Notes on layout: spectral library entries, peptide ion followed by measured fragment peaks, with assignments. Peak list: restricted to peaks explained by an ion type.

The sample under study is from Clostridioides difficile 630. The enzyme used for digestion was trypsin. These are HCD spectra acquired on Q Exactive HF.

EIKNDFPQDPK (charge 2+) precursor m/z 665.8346
1) productMz=244.166 relInt=1000 ion=y2
2) productMz=129.103 relInt=855 ion=y1-H2O
3) productMz=341.146 relInt=304 ion=internal PQD
4) productMz=215.139 relInt=246 ion=a2
5) productMz=584.304 relInt=211 ion=y5
6) productMz=226.155 relInt=163 ion=y2-H2O
7) productMz=960.442 relInt=146 ion=y8
8) productMz=731.372 relInt=146 ion=y6
9) productMz=243.134 relInt=142 ion=b2
10) productMz=147.113 relInt=125 ion=y1
11) productMz=488.214 relInt=115 ion=internal DFPQ
12) productMz=1088.526 relInt=94 ion=b9 isotope
13) productMz=1069.499 relInt=82 ion=b9-H2O
14) productMz=1087.514 relInt=75 ion=b9
15) productMz=582.286 relInt=74 ion=b5-H2O
16) productMz=120.081 relInt=58 ion=immonium F
17) productMz=544.771 relInt=58 ion=y9^2
18) productMz=729.356 relInt=56 ion=b6-H2O
19) productMz=130.087 relInt=50 ion=y1-NH3
20) productMz=505.241 relInt=48 ion=internal KNDF
21) productMz=101.108 relInt=46 ion=immonium K
22) productMz=747.370 relInt=44 ion=b6
Estimated probability: 0.99

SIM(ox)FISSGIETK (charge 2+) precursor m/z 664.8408
1) productMz=721.374 relInt=1000 ion=y7
2) productMz=173.129 relInt=841 ion=a2
3) productMz=981.527 relInt=518 ion=y9
4) productMz=348.159 relInt=491 ion=b3
5) productMz=834.460 relInt=434 ion=y8
6) productMz=267.116 relInt=375 ion=internal M(ox)F-CO
7) productMz=129.103 relInt=353 ion=y1-H2O
8) productMz=201.124 relInt=320 ion=b2
9) productMz=248.161 relInt=304 ion=y2
10) productMz=408.195 relInt=269 ion=internal IM(ox)F
11) productMz=295.112 relInt=237 ion=internal M(ox)F
12) productMz=120.081 relInt=236 ion=immonium F
13) productMz=634.342 relInt=223 ion=y6
14) productMz=1064.570 relInt=217 ion=y10-CH4SO
15) productMz=147.113 relInt=204 ion=y1
16) productMz=377.205 relInt=181 ion=y3
17) productMz=359.192 relInt=175 ion=y3-H2O
18) productMz=130.087 relInt=157 ion=y1-NH3
19) productMz=495.228 relInt=152 ion=b4
20) productMz=1128.573 relInt=145 ion=y10
21) productMz=547.312 relInt=120 ion=y5
22) productMz=215.139 relInt=110 ion=internal IE-CO
23) productMz=703.366 relInt=97 ion=y7-H2O
24) productMz=243.134 relInt=89 ion=internal IE
Estimated probability: 0.99